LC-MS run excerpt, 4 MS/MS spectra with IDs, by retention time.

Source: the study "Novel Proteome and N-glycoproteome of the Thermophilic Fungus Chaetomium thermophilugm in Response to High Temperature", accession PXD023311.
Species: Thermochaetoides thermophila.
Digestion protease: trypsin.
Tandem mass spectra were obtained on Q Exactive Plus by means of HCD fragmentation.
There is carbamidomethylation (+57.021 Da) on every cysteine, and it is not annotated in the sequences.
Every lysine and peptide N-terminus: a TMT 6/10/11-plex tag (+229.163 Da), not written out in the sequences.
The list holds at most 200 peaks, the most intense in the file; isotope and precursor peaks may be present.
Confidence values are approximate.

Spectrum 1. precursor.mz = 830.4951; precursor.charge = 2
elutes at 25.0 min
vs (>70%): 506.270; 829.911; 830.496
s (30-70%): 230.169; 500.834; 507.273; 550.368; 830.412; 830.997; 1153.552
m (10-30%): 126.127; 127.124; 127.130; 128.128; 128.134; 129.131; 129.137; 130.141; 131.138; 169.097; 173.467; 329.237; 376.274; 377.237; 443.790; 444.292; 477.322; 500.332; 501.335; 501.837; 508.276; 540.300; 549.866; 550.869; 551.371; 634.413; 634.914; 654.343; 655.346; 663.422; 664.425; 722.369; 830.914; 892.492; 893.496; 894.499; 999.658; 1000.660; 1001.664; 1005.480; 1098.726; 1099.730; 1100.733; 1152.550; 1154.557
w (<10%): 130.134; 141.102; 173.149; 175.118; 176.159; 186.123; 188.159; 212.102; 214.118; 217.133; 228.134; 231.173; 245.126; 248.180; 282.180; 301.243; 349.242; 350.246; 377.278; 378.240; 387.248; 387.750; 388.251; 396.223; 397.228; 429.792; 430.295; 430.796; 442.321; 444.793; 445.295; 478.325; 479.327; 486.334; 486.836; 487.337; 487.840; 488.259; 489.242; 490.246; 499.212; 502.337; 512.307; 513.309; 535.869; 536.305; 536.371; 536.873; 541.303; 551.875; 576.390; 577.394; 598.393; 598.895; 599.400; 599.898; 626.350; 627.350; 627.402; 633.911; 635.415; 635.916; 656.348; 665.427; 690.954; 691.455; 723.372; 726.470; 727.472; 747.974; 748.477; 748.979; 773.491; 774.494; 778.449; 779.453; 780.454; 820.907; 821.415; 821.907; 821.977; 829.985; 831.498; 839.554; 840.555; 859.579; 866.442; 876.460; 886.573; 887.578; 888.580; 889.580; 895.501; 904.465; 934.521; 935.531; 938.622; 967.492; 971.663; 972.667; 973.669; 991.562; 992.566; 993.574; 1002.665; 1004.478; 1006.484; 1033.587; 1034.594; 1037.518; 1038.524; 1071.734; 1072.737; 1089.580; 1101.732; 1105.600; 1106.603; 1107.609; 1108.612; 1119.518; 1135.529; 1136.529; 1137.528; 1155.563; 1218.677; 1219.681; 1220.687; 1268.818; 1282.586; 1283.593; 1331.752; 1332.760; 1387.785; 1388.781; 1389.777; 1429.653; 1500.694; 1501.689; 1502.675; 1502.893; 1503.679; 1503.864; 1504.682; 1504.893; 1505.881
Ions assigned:
| m/z | ion |
|---|---|
| 376.274 | y1 |
| 536.305 | y2 |
| 722.369 | y4 |
| 934.521 | y6 |
| 1033.587 | y7 |
| 1218.677 | y9 |
| 1331.752 | y10 |
| 329.237 | b1 |
| 442.321 | b2 |
| 627.402 | b4 |
| 726.470 | b5 |
| 839.554 | b6 |
| 938.622 | b7 |
| 301.243 | a1 |
| 821.977 | parent-NH3 2+ |
| 830.496 | parent 2+ |
| 230.169 | cleaved tag |
| 126.127 | tag reporter |
| 127.124 | tag reporter |
| 127.130 | tag reporter |
| 128.128 | tag reporter |
| 128.134 | tag reporter |
| 129.131 | tag reporter |
| 129.137 | tag reporter |
| 130.134 | tag reporter |
| 130.141 | tag reporter |
| 131.138 | tag reporter |
| 231.173 | cleaved tag 13C |
| 377.278 | y1 13C |
| 723.372 | y4 13C |
| 727.472 | b5 13C |
| 830.997 | parent 2+ 13C |
| 831.498 | parent 2+ 13C2 |
| 840.555 | b6 13C |
| 935.531 | y6 13C |
| 1034.594 | y7 13C |
| 1219.681 | y9 13C |
| 1220.687 | y9 13C2 |
| 1332.760 | y10 13C |
Plausible peptides:
1. VIGQVLVGECK [high]
Modified residues: only the fixed ones; Molecular formula: C68[13C]8H132N16[15N]2O20S; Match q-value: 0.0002; Measured neutral mass: 1658.976 Da
Another precursor seems to contribute: FYNPNTADPFSR (2+), giving y1 175.118, y4 506.270, b2 540.300, b3 654.343, y9 1004.478, b7 1037.518, b8 1152.550

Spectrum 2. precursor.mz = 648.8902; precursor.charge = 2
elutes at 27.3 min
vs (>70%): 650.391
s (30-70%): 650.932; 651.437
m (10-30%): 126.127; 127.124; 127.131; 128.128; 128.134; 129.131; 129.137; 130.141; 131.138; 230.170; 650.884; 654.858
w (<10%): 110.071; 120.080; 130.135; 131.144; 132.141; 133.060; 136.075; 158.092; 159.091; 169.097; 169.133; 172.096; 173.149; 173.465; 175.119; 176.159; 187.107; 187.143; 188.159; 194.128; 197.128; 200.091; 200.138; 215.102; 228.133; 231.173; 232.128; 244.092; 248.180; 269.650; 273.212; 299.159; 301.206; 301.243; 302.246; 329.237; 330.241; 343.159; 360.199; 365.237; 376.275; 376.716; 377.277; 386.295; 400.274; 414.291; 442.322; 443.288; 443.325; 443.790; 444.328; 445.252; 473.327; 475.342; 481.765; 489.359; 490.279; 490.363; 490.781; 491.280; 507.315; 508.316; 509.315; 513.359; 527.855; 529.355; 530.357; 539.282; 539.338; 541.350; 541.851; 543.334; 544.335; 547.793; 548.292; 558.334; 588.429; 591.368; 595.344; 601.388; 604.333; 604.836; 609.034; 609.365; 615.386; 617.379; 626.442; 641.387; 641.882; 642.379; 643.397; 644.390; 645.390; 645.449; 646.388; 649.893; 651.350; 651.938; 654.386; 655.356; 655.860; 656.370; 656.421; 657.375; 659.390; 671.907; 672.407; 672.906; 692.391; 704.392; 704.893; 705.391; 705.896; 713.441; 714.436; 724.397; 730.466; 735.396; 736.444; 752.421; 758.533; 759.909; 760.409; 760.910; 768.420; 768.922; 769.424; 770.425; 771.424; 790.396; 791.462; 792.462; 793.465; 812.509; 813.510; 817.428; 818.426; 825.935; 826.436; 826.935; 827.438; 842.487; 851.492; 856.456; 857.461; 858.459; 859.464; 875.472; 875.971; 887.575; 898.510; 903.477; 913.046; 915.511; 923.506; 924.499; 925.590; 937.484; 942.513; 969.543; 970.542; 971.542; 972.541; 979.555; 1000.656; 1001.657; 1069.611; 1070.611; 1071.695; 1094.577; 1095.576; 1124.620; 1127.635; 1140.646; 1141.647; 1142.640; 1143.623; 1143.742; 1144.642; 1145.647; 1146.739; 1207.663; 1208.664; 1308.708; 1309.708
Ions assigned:
| m/z | ion |
|---|---|
| 376.275 | y1 |
| 507.315 | y2 |
| 654.386 | y3 |
| 768.420 | y4 |
| 329.237 | b1 |
| 442.322 | b2 |
| 529.355 | b3 |
| 643.397 | b4 |
| 301.243 | a1 |
| 120.080 | imm. F |
| 230.170 | cleaved tag |
| 126.127 | tag reporter |
| 127.124 | tag reporter |
| 127.131 | tag reporter |
| 128.128 | tag reporter |
| 128.134 | tag reporter |
| 129.131 | tag reporter |
| 129.137 | tag reporter |
| 130.135 | tag reporter |
| 130.141 | tag reporter |
| 131.138 | tag reporter |
| 131.144 | tag reporter |
| 132.141 | tag reporter 13C |
| 231.173 | cleaved tag 13C |
| 302.246 | a1 13C |
| 330.241 | b1 13C |
| 377.277 | y1 13C |
| 769.424 | y4 13C |
| 770.425 | y4 13C2 |
Plausible peptides:
1. VLSNFMK [high]
Modified residues: only the fixed ones; Molecular formula: C54[13C]8H103N11[15N]2O14S; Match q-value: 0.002; Measured neutral mass: 1295.766 Da

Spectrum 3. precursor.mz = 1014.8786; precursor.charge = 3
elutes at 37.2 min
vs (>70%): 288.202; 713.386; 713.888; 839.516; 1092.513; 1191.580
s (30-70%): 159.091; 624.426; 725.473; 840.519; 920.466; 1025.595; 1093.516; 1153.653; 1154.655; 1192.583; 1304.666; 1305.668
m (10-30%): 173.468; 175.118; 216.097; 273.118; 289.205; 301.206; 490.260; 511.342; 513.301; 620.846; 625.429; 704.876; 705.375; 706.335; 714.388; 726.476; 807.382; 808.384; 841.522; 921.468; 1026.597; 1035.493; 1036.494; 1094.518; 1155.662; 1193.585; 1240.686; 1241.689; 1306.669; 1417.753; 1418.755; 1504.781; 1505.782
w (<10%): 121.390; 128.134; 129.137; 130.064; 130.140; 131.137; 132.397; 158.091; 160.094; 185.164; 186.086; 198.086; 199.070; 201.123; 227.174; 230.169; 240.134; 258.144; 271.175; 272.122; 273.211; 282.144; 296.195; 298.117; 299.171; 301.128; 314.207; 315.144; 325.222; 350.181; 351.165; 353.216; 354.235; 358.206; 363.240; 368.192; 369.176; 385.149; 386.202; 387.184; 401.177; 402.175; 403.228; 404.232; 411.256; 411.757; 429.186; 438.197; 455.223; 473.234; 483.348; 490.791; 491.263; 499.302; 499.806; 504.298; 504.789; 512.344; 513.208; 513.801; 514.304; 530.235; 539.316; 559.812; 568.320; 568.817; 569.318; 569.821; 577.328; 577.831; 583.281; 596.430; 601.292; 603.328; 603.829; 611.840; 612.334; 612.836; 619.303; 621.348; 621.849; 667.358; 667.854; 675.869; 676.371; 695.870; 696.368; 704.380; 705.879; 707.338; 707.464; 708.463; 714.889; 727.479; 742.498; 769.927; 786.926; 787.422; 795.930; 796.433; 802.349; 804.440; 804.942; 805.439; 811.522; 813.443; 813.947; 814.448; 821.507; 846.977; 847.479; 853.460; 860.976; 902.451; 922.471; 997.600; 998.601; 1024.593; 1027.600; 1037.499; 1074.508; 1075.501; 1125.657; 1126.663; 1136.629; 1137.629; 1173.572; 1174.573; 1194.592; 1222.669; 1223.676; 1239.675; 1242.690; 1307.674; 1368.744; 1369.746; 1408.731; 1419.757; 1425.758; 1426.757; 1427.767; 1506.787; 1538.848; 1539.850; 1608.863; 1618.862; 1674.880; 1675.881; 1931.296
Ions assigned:
| m/z | ion |
|---|---|
| 175.118 | y1 |
| 288.202 | y2 |
| 403.228 | y3 |
| 490.260 | y4 |
| 619.303 | y5 |
| 706.335 | y6 |
| 807.382 | y7 |
| 920.466 | y8 |
| 1035.493 | y9 |
| 1092.513 | y10 |
| 1191.580 | y11 |
| 1304.666 | y12 |
| 1417.753 | y13 |
| 1504.781 | y14 |
| 1674.880 | y16 |
| 301.206 | b1 |
| 511.342 | b3 |
| 624.426 | b4 |
| 725.473 | b5 |
| 839.516 | b6 |
| 1025.595 | b7 |
| 1153.653 | b8 |
| 1240.686 | b9 |
| 1368.744 | b10 |
| 1425.758 | b11 |
| 1538.848 | b12 |
| 158.091 | y1-NH3 |
| 271.175 | y2-NH3 |
| 386.202 | y3-NH3 |
| 473.234 | y4-NH3 |
| 601.292 | y5-H2O |
| 902.451 | y8-H2O |
| 1074.508 | y10-H2O |
| 1173.572 | y11-H2O |
| 707.464 | b5-H2O |
| 821.507 | b6-H2O |
| 1136.629 | b8-NH3 |
| 1222.669 | b9-H2O |
| 1408.731 | b11-NH3 |
| 1608.863 | b13-NH3 |
| 273.211 | a1 |
| 483.348 | a3 |
| 596.430 | a4 |
| 811.522 | a6 |
| 997.600 | a7 |
| 1125.657 | a8 |
| 186.086 | QG internal |
| 198.086 | TN-H2O internal |
| 201.123 | LS internal |
| 216.097 | TN internal |
| 227.174 | LL internal |
| 240.134 | GLS-H2O internal |
| 258.144 | GLS internal |
| 272.122 | VGD internal |
| 273.118 | SQG internal |
| 296.195 | LSL-H2O internal |
| 299.171 | QGL internal |
| 301.128 | NW internal |
| 314.207 | LSL internal |
| 315.144 | WQ internal |
| 387.184 | GDLT internal |
| 401.177 | QSQG internal |
| 402.175 | TNW internal |
| 429.186 | NWQ internal |
| 530.235 | TNWQ internal |
| 539.316 | PLLTN internal |
| 159.091 | imm. W |
| 230.169 | cleaved tag |
| 128.134 | tag reporter |
| 129.137 | tag reporter |
| 130.140 | tag reporter |
| 131.137 | tag reporter |
| 160.094 | imm. W 13C |
| 289.205 | y2 13C |
| 404.232 | y3 13C |
| 491.263 | y4 13C |
| 512.344 | b3 13C |
| 625.429 | b4 13C |
| 707.338 | y6 13C |
| 708.463 | b5-H2O 13C |
| 726.476 | b5 13C |
| 727.479 | b5 13C2 |
| 808.384 | y7 13C |
| 840.519 | b6 13C |
| 841.522 | b6 13C2 |
| 921.468 | y8 13C |
| 922.471 | y8 13C2 |
| 998.601 | a7 13C |
| 1026.597 | b7 13C |
| 1027.600 | b7 13C2 |
| 1036.494 | y9 13C |
| 1037.499 | y9 13C2 |
| 1093.516 | y10 13C |
| 1094.518 | y10 13C2 |
| 1126.663 | a8 13C |
| 1137.629 | b8-NH3 13C |
| 1154.655 | b8 13C |
| 1155.662 | b8 13C2 |
| 1174.573 | y11-H2O 13C |
| 1192.583 | y11 13C |
| 1193.585 | y11 13C2 |
| 1194.592 | y11 13C3 |
| 1223.676 | b9-H2O 13C |
| 1241.689 | b9 13C |
| 1242.690 | b9 13C2 |
| 1305.668 | y12 13C |
| 1306.669 | y12 13C2 |
| 1307.674 | y12 13C3 |
| 1369.746 | b10 13C |
| 1418.755 | y13 13C |
| 1419.757 | y13 13C2 |
| 1426.757 | b11 13C |
| 1427.767 | b11 13C2 |
| 1505.782 | y14 13C |
| 1506.787 | y14 13C2 |
| 1539.850 | b12 13C |
| 1675.881 | y16 13C |
Plausible peptides:
1. APLLTNWQSQGLSLIVGDLTSESDIR [very high]
Modified residues: only the fixed ones; Molecular formula: C131[13C]4H221N34[15N]O44; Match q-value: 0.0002; Measured neutral mass: 3041.614 Da

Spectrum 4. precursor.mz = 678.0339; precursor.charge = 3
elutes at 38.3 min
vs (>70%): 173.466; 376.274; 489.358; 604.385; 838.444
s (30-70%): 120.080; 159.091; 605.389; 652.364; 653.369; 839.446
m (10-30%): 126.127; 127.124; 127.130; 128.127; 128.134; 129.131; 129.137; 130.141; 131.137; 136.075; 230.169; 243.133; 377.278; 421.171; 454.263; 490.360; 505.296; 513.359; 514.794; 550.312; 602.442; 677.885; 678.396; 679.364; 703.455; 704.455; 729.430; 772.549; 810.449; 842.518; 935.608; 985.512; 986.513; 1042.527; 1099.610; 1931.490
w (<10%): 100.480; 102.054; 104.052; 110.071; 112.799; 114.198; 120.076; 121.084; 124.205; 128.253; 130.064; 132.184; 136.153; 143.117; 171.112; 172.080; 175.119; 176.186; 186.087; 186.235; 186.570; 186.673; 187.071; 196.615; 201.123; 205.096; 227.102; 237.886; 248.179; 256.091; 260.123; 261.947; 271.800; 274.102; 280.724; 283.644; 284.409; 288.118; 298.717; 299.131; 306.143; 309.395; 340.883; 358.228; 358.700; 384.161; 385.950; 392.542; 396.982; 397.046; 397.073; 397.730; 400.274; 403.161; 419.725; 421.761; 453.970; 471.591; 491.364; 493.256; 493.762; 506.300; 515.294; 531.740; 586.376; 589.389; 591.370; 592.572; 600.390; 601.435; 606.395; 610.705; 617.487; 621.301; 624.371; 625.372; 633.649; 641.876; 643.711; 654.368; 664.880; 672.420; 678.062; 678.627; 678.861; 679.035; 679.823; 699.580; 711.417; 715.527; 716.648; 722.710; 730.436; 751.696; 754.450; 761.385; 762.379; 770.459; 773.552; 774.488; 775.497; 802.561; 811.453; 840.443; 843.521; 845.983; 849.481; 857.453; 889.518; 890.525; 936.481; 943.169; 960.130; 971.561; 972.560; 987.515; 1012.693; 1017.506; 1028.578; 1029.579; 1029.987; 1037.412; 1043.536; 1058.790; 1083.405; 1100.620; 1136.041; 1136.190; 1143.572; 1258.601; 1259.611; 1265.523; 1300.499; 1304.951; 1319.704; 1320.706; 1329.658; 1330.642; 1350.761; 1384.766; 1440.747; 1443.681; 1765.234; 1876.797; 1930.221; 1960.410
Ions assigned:
| m/z | ion |
|---|---|
| 376.274 | y1 |
| 489.358 | y2 |
| 604.385 | y3 |
| 703.455 | y4 |
| 774.488 | y5 |
| 889.518 | y6 |
| 358.228 | b1 |
| 505.296 | b2 |
| 652.364 | b3 |
| 838.444 | b4 |
| 985.512 | b5 |
| 1042.527 | b6 |
| 1143.572 | b7 |
| 1258.601 | b8 |
| 586.376 | y3-H2O |
| 624.371 | a3 |
| 810.449 | a4 |
| 143.117 | AV-CO internal |
| 171.112 | AV internal |
| 187.071 | DA internal |
| 205.096 | FG internal |
| 256.091 | GTD-H2O internal |
| 274.102 | GTD internal |
| 288.118 | TDA internal |
| 306.143 | FGT internal |
| 421.171 | FGTD internal |
| 120.080 | imm. F |
| 159.091 | imm. W |
| 230.169 | cleaved tag |
| 126.127 | tag reporter |
| 127.124 | tag reporter |
| 127.130 | tag reporter |
| 128.127 | tag reporter |
| 128.134 | tag reporter |
| 129.131 | tag reporter |
| 129.137 | tag reporter |
| 130.141 | tag reporter |
| 131.137 | tag reporter |
| 121.084 | imm. F 13C |
| 377.278 | y1 13C |
| 490.360 | y2 13C |
| 491.364 | y2 13C2 |
| 506.300 | b2 13C |
| 605.389 | y3 13C |
| 606.395 | y3 13C2 |
| 625.372 | a3 13C |
| 653.369 | b3 13C |
| 654.368 | b3 13C2 |
| 704.455 | y4 13C |
| 811.453 | a4 13C |
| 839.446 | b4 13C |
| 840.443 | b4 13C2 |
| 890.525 | y6 13C |
| 986.513 | b5 13C |
| 987.515 | b5 13C2 |
| 1043.536 | b6 13C |
| 1259.611 | b8 13C |
Plausible peptides:
1. QFFWFGTDAVDLK [very high]
Modified residues: only the fixed ones; Molecular formula: C93[13C]8H144N18[15N]2O24; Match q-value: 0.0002; Measured neutral mass: 2031.080 Da